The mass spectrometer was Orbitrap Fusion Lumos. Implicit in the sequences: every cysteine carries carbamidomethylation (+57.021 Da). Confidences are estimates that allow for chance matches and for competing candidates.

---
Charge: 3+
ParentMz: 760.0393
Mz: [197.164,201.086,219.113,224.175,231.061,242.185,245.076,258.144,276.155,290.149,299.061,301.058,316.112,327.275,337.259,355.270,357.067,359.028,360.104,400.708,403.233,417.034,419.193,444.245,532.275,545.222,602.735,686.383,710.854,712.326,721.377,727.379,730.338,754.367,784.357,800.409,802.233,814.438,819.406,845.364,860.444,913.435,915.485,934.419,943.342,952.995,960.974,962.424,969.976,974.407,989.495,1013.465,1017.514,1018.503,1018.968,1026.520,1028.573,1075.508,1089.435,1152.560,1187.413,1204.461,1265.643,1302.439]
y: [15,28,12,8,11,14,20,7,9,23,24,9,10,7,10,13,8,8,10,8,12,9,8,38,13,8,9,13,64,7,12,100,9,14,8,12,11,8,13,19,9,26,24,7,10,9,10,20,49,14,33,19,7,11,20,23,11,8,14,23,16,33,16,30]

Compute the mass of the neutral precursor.
M = (m/z − 1.00728) × 3 = 2277.096 Da.

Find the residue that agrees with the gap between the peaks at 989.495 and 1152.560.
The distance between the peaks is 163.065, which fits the residue mass of tyrosine (Y), 163.063.

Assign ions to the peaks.
276.155 = y2 +EK | 784.357 = y6 | 1013.465 = y8 +TQ | 962.424 = y16^2 | 1018.968 = y17^2 +I | 1075.508 = y18^2 +L | 242.185 = b2 +KL | 355.270 = b3 +I | 989.495 = b9 | 1152.560 = b10 +Y | 1265.643 = b11 +L | 258.144 = y2-H2O | 444.245 = y4-H3PO4 | 686.383 = y6-H3PO4 | 814.438 = y7-H3PO4 | 915.485 = y8-H3PO4 | 1028.573 = y9-H3PO4 | 819.406 = y14-H3PO4^2 | 913.435 = y16-H3PO4^2 | 969.976 = y17-H3PO4^2 | 1026.520 = y18-H3PO4^2 | 224.175 = b2-H2O | 337.259 = b3-H2O | 952.995 = b17-H3PO4^2 | 1017.514 = b18-H3PO4^2 | 327.275 = a3 | 727.379 = precursor-H3PO4^3 | 754.367 = precursor-NH3^3

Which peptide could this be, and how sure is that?
KLIGMTSEEYLTQNKS[Phospho]VEK
Match confidence: firm, 99%